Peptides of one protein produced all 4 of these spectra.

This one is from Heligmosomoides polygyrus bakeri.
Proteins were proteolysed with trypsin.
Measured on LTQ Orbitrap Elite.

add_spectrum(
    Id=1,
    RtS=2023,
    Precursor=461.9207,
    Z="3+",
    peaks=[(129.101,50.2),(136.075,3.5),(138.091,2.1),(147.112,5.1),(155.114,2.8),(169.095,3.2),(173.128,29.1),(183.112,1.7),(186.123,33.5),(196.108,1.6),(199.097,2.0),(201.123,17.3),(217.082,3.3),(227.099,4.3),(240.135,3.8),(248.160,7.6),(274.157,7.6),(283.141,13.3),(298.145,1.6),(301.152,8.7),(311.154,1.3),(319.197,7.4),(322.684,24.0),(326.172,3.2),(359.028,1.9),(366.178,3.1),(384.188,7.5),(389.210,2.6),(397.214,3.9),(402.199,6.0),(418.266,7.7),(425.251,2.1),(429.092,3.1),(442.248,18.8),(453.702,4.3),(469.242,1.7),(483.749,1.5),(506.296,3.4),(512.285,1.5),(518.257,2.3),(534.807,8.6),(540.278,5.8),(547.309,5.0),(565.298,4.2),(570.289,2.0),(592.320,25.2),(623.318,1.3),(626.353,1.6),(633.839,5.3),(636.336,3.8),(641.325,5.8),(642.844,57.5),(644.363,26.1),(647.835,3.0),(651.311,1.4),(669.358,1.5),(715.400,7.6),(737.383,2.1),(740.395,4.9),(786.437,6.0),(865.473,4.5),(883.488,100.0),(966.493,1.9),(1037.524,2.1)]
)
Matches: {"VTDGKPAAPEVATK": 0.99}
Peak labels:
129.101 y1-H2O
147.112 y1
173.128 a2
183.112 b2-H2O
186.123 GK internal
201.123 b2
217.082 TD internal
240.135 PAA internal
248.160 y2
274.157 y5^2+
301.152 DGK internal
319.197 y3
322.684 y6^2+
326.172 PEV internal
402.199 TDGK internal
418.266 y4
442.248 y9^2+
483.749 b10^2+
506.296 y10^2+
534.807 y11^2+
547.309 y5
565.298 PAAPEV internal
592.320 y12^2+
626.353 y6-H2O
633.839 y13-H2O^2+
642.844 y13^2+
644.363 y6
669.358 b7
715.400 y7
740.395 b8
786.437 y8
865.473 y9-H2O
883.488 y9
966.493 b10

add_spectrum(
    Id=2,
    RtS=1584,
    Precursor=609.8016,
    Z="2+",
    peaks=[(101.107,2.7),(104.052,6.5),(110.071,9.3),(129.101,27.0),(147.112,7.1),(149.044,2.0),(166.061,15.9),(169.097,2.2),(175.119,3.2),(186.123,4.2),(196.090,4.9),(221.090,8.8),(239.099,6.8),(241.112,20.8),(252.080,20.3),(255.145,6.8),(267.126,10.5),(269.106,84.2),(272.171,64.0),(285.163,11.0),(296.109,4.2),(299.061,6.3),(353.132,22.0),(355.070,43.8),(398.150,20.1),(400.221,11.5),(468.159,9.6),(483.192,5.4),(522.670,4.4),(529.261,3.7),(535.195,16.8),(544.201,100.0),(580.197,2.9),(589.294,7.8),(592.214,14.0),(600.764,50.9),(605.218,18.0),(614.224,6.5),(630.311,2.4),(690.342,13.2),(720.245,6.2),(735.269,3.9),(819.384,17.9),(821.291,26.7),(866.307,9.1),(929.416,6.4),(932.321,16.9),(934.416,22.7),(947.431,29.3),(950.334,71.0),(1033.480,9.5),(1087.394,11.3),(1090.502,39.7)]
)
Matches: {"KGVDETTSEPR": 0.99}
Peak labels:
101.107 a1
169.097 b2-NH3
175.119 y1
186.123 b2
255.145 y2-NH3
272.171 y2
400.221 b4
529.261 b5
589.294 y5
630.311 b6
690.342 y6
819.384 y7
929.416 b9-H2O
934.416 y8
947.431 b9
1033.480 y9
1090.502 y10

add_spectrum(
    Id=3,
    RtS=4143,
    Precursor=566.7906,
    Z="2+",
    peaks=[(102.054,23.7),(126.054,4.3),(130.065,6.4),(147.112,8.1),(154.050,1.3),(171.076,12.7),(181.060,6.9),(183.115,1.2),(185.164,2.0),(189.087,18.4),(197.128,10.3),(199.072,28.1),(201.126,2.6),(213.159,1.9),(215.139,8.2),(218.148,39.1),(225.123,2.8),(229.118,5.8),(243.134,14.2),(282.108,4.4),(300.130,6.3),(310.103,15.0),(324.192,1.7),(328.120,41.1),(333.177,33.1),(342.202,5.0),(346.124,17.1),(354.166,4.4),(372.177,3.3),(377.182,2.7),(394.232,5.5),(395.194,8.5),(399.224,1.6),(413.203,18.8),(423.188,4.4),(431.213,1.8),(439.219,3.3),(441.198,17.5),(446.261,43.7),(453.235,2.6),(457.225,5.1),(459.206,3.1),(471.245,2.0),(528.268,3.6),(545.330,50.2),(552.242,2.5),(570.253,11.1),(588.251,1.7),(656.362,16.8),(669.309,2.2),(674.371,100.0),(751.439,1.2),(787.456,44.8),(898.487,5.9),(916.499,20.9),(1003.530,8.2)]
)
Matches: {"ESEIEVLDAK": 0.99}
Peak labels:
102.054 a1
147.112 y1
185.164 VL-CO internal
189.087 a2
199.072 b2-H2O
201.126 y2-NH3
213.159 VL internal
215.139 EI-CO internal
218.148 y2
225.123 EI-H2O internal
229.118 EV internal
243.134 EI internal
324.192 IEV-H2O internal
333.177 y3
342.202 IEV internal
346.124 b3
354.166 EIE-H2O internal
372.177 EIE internal
394.232 y7^2+
399.224 VLDA internal
431.213 a4
441.198 b4-H2O
446.261 y4
459.206 b4
471.245 EIEV internal
545.330 y5
588.251 b5
656.362 y6-H2O
669.309 b6-H2O
674.371 y6
787.456 y7
898.487 y8-H2O
916.499 y8
1003.530 y9

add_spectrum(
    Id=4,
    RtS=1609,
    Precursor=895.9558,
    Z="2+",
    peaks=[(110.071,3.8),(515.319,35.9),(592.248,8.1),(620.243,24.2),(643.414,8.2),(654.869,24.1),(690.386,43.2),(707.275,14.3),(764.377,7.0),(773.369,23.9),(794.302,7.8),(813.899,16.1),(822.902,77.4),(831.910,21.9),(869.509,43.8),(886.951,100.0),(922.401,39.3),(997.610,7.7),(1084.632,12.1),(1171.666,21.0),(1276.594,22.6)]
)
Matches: {"[Gln->pyro-Glu]-QGQDAHSSKPEKPATVK": 0.99}
Peak labels:
110.071 imm H
515.319 y5
592.248 a6
620.243 b6
643.414 y6
654.869 y12^2+
690.386 y13^2+
707.275 b7
773.369 b15^2+
794.302 b8
813.899 b16-H2O^2+
822.902 b16^2+
869.509 y8
886.951 prec-H2O^2+
922.401 b9
997.610 y9
1084.632 y10
1171.666 y11
1276.594 b12

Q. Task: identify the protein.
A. DUF4794 domain-containing protein (HPBE_LOCUS426, A0A183F2Q1).

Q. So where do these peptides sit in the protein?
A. ESEIEVLDAK (82-91), QGQDAHSSKPEKPATVK (92-108), KGVDETTSEPR (177-187), VTDGKPAAPEVATK (229-242).

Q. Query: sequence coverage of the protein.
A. The covered part amounts to 52 of 355 residues (15%).